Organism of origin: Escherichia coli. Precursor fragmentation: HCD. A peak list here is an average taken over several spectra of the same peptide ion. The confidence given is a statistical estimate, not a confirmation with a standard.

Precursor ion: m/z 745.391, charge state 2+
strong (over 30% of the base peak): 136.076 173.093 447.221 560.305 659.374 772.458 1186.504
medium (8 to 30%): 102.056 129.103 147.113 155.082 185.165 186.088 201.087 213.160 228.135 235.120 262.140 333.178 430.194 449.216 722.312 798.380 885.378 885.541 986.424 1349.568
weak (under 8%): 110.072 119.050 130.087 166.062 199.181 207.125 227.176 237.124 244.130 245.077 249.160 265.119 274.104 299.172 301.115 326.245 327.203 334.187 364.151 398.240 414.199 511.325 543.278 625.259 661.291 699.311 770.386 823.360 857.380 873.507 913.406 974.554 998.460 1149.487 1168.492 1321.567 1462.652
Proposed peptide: ASDELTSIQAVIDK, 90%
PTMs: none
Chemical formula: C63H108N16O25
Intensity explained: 8%
Backbone bonds with an ion: 5 of 13
Annotation: imm. E = 102.056; y1-H2O = 129.103; y1-NH3 = 130.087; y1 = 147.113; y2-H2O = 244.130; y2 = 262.140; b3 = 274.104; y8 = 873.507; y9 = 974.554